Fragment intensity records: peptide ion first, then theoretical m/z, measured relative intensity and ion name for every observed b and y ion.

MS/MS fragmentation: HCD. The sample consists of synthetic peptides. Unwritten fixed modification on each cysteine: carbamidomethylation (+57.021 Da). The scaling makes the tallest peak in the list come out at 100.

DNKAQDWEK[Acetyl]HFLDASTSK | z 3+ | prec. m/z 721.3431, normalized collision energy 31
(147.113 27%) y1
(230.077 8%) b2
(234.145 22%) y2
(335.193 8%) y3
(358.172 7%) b3
(422.225 8%) y4
(429.209 18%) b4
(493.262 31%) y5
(503.254 31%) y9^2
(557.268 9%) b5
(588.306 32%) y10^2
(608.289 25%) y6
(647.794 9%) b10^2
(672.295 6%) b6
(745.867 34%) y12^2
(777.870 6%) b12^2
(803.381 31%) y13^2
(835.384 16%) b13^2
(867.410 19%) y14^2
(868.441 55%) y8
(870.902 6%) b14^2
(902.929 100%) y15^2
(966.976 22%) y16^2
(1005.500 37%) y9
(1175.605 9%) y10
(1304.648 8%) y11

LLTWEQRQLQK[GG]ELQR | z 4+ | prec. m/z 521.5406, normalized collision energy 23
(175.119 1%) y1
(227.175 13%) b2
(303.178 1%) y2
(394.225 1%) y5^2
(416.262 2%) y3
(480.939 2%) y10^3
(523.953 2%) y11^3
(545.304 2%) y4
(585.980 10%) y12^3
(619.662 100%) y13^3
(656.876 1%) y9^2
(657.357 22%) y14^3
(720.905 3%) y10^2
(785.426 9%) y11^2
(787.442 2%) y5
(878.466 2%) y12^2

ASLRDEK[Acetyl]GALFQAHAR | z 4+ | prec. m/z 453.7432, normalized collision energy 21
(159.076 12%) b2
(175.119 1%) y1
(192.111 1%) y3^2
(246.156 3%) y2
(281.493 1%) y7^3
(291.659 2%) y5^2
(305.172 1%) y8^3
(324.179 2%) y9^3
(336.669 2%) b6^2
(365.193 15%) y6^2
(380.881 10%) y10^3
(383.215 6%) y3
(421.722 35%) b7^2
(423.895 3%) y11^3
(428.262 1%) b4
(450.233 7%) b8^2
(454.252 28%) y4
(457.254 12%) y8^2
(477.253 2%) b13^3
(485.764 93%) y9^2
(514.271 24%) y13^3
(542.293 1%) b10^2
(543.289 7%) b5
(551.966 100%) y14^3
(570.817 8%) y10^2
(580.976 75%) y15^3
(582.311 13%) y5
(672.331 7%) b6
(692.852 1%) y12^2
(729.379 12%) y6
(842.463 4%) y7
(899.458 3%) b8
(970.522 2%) y9

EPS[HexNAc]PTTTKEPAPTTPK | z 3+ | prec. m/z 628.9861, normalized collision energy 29
(147.113 5%) y1
(227.103 5%) b2
(244.166 100%) y2
(272.160 7%) y5^2
(345.213 13%) y3
(356.205 11%) y7^2
(446.261 3%) y4
(543.314 48%) y5
(585.822 6%) y11^2
(614.351 5%) y6
(636.346 3%) y12^2
(684.872 48%) y13^2
(711.404 55%) y7
(829.928 5%) y14^2
(840.446 17%) y8
(968.541 15%) y9
(1069.589 12%) y10
(1170.636 6%) y11
(1271.684 2%) y12
(1368.737 2%) y13

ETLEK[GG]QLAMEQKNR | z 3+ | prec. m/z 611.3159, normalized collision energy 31
(175.119 11%) y1
(231.098 17%) b2
(273.161 4%) y4^2
(289.162 15%) y2
(337.683 6%) y5^2
(344.182 5%) b3
(403.203 33%) y6^2
(417.257 22%) y3
(438.721 37%) y7^2
(495.263 34%) y8^2
(545.315 39%) y4
(559.293 38%) y9^2
(674.358 57%) y5
(680.362 100%) y10^2
(744.883 89%) y11^2
(801.425 84%) y12^2
(805.398 78%) y6
(843.421 7%) b6
(851.949 13%) y13^2
(876.436 67%) y7
(989.520 31%) y8
(1117.578 15%) y9

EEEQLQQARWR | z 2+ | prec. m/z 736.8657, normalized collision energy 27
(175.119 46%) y1
(259.092 14%) b2
(361.198 32%) y2
(479.272 14%) y7^2
(516.194 12%) b4
(543.302 88%) y8^2
(607.823 97%) y9^2
(629.278 9%) b5
(672.344 100%) y10^2
(956.432 7%) b8
(1112.533 10%) b9
(1298.612 24%) b10

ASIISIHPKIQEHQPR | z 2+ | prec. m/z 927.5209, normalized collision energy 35
(159.076 2%) b2
(175.119 2%) y1
(272.160 12%) b3
(385.245 6%) b4
(400.230 4%) y3
(472.277 9%) b5
(518.288 2%) y8^2
(537.289 13%) y4
(566.815 12%) y9^2
(635.344 12%) y10^2
(659.380 2%) b12^2
(666.332 3%) y5
(691.886 2%) y11^2
(722.420 7%) b7
(735.402 5%) y12^2
(791.939 6%) b14^2
(794.390 8%) y6
(892.002 1%) y15^2
(907.474 9%) y7
(1035.569 8%) y8
(1132.622 100%) y9
(1269.681 31%) y10
(1382.765 5%) y11
(1469.797 11%) y12
(1582.881 3%) y13